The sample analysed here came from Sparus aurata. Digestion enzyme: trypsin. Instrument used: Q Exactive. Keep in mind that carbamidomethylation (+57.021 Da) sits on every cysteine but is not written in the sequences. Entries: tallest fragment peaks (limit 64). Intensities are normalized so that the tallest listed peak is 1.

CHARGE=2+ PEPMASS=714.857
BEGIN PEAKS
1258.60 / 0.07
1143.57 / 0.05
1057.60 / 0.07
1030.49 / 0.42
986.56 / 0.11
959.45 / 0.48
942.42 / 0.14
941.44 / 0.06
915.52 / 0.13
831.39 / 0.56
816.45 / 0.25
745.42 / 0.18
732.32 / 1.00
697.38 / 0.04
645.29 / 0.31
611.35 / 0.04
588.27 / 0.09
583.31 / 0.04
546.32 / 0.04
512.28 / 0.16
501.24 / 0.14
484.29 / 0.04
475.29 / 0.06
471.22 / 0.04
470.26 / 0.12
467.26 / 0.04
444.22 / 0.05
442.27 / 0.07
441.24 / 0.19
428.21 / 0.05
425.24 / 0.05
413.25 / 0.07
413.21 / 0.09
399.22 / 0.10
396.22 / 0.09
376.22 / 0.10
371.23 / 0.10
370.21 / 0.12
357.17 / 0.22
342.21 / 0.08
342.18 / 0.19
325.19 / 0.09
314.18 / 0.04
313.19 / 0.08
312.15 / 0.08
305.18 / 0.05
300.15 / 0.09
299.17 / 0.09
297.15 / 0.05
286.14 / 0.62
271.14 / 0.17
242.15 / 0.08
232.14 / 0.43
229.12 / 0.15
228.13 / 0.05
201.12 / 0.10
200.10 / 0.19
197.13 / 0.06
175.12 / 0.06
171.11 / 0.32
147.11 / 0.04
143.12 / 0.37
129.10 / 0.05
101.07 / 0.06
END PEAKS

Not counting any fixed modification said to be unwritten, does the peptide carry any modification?
None.

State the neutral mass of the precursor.
1427.699 Da, where the mass equals 2 times (m/z − 1.00728).

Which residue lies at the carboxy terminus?
Arginine, symbol R.

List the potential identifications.
GIDLAQVSGSGPDGR
Confidence: 99%

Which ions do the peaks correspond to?
732.32: y8+ | 286.14: b3+ | 831.39: y9+ | 959.45: y10+ | 232.14: y2+ | 1030.49: y11+ | 143.12: a2+ | 171.11: b2+ | 645.29: y7+ | 200.10: internal-AQ | 229.12: internal-ID | 501.24: y5+ | 942.42: y10-NH3+ | 470.26: b5+ | 201.12: internal-ID-CO | 399.22: b4+ | 371.23: a4+ | 299.17: internal-AQV | 300.15: internal-DLA | 588.27: y6+ | 313.19: internal-LAQ | 1258.60: y13+ | 175.12: y1+ | 941.44: y10-H2O+ | 101.07: immonium Q | 444.22: y4+ | 1143.57: y12+ | 228.13: internal-QV | 428.21: internal-DLAQ | 471.22: y10-H2O++ | 697.38: b7+